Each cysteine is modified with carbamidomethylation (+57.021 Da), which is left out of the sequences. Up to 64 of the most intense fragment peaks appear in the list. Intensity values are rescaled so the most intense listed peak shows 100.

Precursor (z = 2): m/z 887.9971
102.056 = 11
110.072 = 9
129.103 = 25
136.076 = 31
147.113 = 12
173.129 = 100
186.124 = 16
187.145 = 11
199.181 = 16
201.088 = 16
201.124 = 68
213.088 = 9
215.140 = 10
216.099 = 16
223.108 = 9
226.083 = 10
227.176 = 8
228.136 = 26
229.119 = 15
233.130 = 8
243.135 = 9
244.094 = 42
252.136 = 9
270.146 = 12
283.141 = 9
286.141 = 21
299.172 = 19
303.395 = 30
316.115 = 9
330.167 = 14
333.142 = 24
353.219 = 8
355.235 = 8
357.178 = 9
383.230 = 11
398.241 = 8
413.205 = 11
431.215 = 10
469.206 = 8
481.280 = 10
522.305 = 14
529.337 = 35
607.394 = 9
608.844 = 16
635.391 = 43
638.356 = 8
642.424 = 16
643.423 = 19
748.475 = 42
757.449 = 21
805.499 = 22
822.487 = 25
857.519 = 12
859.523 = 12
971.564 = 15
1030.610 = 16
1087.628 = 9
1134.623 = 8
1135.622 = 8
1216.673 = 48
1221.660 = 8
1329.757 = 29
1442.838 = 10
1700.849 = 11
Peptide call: ILGTHIIGPGAGELINEA
Match confidence: 99%
Molecular formula: C79H131N21O25 | Calculated mass: 1773.9625 Da | Bonds covered: 10 of 17 | Protein's organism: Drosophila melanogaster | Observed mass: 1773.980 Da | Termini: one end was not made by the enzyme
Identified fragments:
102.056 = 11 [imm(E)]
110.072 = 9 [imm(H)]
129.103 = 25 [n/a]
136.076 = 31 [n/a]
147.113 = 12 [n/a]
173.129 = 100 [n/a]
186.124 = 16 [n/a]
187.145 = 11 [n/a]
199.181 = 16 [a2]
201.088 = 16 [y2-H2O]
201.124 = 68 [n/a]
213.088 = 9 [n/a]
215.140 = 10 [n/a]
216.099 = 16 [n/a]
223.108 = 9 [n/a]
226.083 = 10 [n/a]
227.176 = 8 [b2]
228.136 = 26 [n/a]
229.119 = 15 [n/a]
233.130 = 8 [n/a]
243.135 = 9 [n/a]
244.094 = 42 [n/a]
252.136 = 9 [n/a]
270.146 = 12 [n/a]
283.141 = 9 [int(GPGA)]
286.141 = 21 [n/a]
299.172 = 19 [n/a]
303.395 = 30 [n/a]
316.115 = 9 [y3-NH3]
330.167 = 14 [n/a]
333.142 = 24 [y3]
353.219 = 8 [n/a]
355.235 = 8 [n/a]
357.178 = 9 [int(INE)]
383.230 = 11 [n/a]
398.241 = 8 [n/a]
413.205 = 11 [n/a]
431.215 = 10 [n/a]
469.206 = 8 [n/a]
481.280 = 10 [n/a]
522.305 = 14 [b5]
529.337 = 35 [n/a]
607.394 = 9 [a6]
608.844 = 16 [b13^2]
635.391 = 43 [b6]
638.356 = 8 [n/a]
642.424 = 16 [n/a]
643.423 = 19 [n/a]
748.475 = 42 [b7]
757.449 = 21 [n/a]
805.499 = 22 [b8]
822.487 = 25 [n/a]
857.519 = 12 [n/a]
859.523 = 12 [n/a]
971.564 = 15 [n/a]
1030.610 = 16 [b11]
1087.628 = 9 [b12]
1134.623 = 8 [n/a]
1135.622 = 8 [n/a]
1216.673 = 48 [b13]
1221.660 = 8 [n/a]
1329.757 = 29 [b14]
1442.838 = 10 [b15]
1700.849 = 11 [n/a]

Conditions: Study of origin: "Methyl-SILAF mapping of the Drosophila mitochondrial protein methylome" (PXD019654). The sample comes from Drosophila melanogaster. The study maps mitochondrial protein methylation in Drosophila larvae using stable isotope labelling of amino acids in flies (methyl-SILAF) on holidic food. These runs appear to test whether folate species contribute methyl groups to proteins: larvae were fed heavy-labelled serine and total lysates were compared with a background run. Proteolytic enzyme: trypsin. The spectra were recorded with HCD fragmentation.